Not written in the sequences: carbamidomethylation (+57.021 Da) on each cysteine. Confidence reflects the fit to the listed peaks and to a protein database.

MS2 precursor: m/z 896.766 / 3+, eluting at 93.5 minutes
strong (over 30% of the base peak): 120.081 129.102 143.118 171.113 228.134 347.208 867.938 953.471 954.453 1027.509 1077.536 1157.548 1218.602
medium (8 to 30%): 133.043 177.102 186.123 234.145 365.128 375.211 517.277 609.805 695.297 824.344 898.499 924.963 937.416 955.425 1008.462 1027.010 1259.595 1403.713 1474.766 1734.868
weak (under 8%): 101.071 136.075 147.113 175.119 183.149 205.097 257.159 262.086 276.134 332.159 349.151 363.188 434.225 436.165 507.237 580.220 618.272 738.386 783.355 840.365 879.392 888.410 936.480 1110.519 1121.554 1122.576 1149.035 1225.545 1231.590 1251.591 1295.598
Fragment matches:
y1 +K 147.113
y2 +S 234.145
y3 +E 363.188
y4 +A 434.225
y6 +CT 695.297
y7 +E 824.344
y8 +I 937.416
y9 +A 1008.462
y10 +I 1121.554
y11 +P 1218.602
y11^2 609.805
y13 +GK 1403.713
y14 +A 1474.766
y16 +PY 1734.868
y16^2 867.938
y17^2 +N 924.963
y18^2 +G 953.471
y19^2 +F 1027.010
y20^2 +T 1077.536
y21^2 +C 1157.548
y23^2 +GF 1259.595
b2 +VA 171.113
b3 +G 228.134
b7 783.355
b8 +G 840.365
y1-H2O 129.102
y21-NH3^2 1149.035
b6-H2O 618.272
a2 143.118
int(GF-CO) 177.102
int(GK) 186.123
int(GF) 205.097
int(AGK) 257.159
int(CT) 262.086
int(AGF) 276.134
int(PYA) 332.159
int(GFC) 365.128
int(AGFC) 436.165
int(PYAGK) 517.277
immonium F 120.081
immonium C(cam) 133.043
immonium Y 136.075
y19^2 iso1 1027.509
Interpretation: VAGFCTFGNPYAGKPIAIECTAESK (confidence 0.99)
Calculated mass: 2687.2724 Da; Intensity explained: 80%; Backbone bonds with an ion: 20 of 24; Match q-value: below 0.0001; Precursor neutral mass: 2687.276 Da; Residues whose order the peaks leave open: V1-A2, P10-Y11, G13-K14, C20-T21

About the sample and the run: Enzyme: trypsin. Instrument: Orbitrap Exploris 480; fragmentation: HCD.